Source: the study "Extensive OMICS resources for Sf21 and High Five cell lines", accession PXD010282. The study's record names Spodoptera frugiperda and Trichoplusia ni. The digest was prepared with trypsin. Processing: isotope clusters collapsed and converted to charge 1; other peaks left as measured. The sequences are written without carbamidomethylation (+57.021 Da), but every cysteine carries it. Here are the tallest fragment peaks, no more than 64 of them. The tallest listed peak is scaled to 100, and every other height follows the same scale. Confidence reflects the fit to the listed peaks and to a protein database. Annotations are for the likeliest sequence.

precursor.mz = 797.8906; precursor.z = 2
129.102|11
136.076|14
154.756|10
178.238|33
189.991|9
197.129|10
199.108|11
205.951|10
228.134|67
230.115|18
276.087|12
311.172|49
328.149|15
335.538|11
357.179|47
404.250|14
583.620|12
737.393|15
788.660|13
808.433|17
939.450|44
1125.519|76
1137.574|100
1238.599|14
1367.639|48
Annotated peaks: 404.250 -> y4; 939.450 -> y8; 1125.519 -> y9 +W; 1238.599 -> y10 +I; 1367.639 -> y11 +E; 228.134 -> b2 +VQ; 357.179 -> b3 +E; 129.102 -> y1-H2O; 136.076 -> Y immonium
Leading candidate: VQEIWNEYESGIK
Estimated confidence: very likely
Modified residues: none; Precursor error: -0.5 ppm; Bond coverage: 5 of 12; Source protein: ATP-dependent RNA helicase DHX30-like (LOC113499703, A0A7E5W767); Protein positions: 215-227; Protein's organism: Trichoplusia ni; Order not fixed by the main ion series: V1-Q2, N6-E9, S10-K13